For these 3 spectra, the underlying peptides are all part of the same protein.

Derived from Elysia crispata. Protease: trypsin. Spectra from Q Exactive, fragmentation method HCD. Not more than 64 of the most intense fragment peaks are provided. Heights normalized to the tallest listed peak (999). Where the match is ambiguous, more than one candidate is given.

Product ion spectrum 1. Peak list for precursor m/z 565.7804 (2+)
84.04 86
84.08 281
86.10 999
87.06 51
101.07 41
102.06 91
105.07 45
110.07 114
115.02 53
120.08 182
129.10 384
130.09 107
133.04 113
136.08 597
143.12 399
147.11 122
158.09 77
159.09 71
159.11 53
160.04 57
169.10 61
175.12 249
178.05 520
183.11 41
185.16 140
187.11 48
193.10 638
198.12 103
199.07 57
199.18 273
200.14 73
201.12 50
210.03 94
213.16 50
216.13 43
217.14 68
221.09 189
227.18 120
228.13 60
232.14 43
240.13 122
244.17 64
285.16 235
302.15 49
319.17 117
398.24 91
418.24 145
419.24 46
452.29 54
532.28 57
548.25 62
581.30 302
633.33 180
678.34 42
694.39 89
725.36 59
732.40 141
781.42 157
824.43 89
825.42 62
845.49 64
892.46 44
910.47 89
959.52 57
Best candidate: GYESLYVSGR [highly likely]
Peak assignments: imm E-H2O (84.04), imm L/I (86.10), imm E (102.06), imm Y (136.08), y1-NH3 (158.09), int. VS-CO (159.11), int. VS-H2O (169.10), y1 (175.12), int. SL-H2O (183.11), int. VS (187.11), a2 (193.10), int. SL (201.12), b2 (221.09), y2 (232.14), y3-NH3 (302.15), y3 (319.17), y4 (418.24), y5 (581.30), y6 (694.39), y7 (781.42), y8-H2O (892.46), y8 (910.47)

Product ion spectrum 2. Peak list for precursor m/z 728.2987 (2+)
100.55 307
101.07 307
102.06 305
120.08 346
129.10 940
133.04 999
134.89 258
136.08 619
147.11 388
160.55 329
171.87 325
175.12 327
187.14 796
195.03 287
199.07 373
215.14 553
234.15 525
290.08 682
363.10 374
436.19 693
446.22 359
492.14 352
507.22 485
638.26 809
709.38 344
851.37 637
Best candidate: SDC(+57.02)ELNVMAC(+57.02)EK [almost certain]
Peak assignments: imm E (102.06), y1-H2O (129.10), imm C(cam) (133.04), y1 (147.11), b3 (363.10), y3 (436.19), b4 (492.14), y4 (507.22), y5 (638.26), y7 (851.37)

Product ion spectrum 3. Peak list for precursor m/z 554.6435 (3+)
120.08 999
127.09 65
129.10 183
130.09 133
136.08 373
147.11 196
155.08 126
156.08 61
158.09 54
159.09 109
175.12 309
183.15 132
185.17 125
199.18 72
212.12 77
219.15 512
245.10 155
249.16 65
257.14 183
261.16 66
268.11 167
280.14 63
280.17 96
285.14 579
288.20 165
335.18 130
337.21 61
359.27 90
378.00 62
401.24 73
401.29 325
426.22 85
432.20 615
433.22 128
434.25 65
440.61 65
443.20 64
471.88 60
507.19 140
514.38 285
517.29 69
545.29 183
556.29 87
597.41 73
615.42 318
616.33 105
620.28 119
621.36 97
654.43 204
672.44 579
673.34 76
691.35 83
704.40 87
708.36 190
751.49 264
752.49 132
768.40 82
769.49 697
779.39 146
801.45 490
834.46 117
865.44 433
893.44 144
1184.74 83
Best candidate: FHFLYANPGTLIIR [almost certain]
Peak assignments: imm F (120.08), int. PG-CO (127.09), imm Y (136.08), int. PG (155.08), y1-NH3 (158.09), y1 (175.12), a2 (257.14), int. FL (261.16), b2 (285.14), y2 (288.20), y3 (401.29), b3 (432.20), y4 (514.38), a4 (517.29), b4 (545.29), y5-H2O (597.41), y5 (615.42), y6-H2O (654.43), y6 (672.44), b5 (708.36), y7-H2O (751.49), y7 (769.49), b6 (779.39), a7 (865.44), b7 (893.44)

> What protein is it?
Uncharacterized protein (RRG08_042754, A0AAE1CKR5).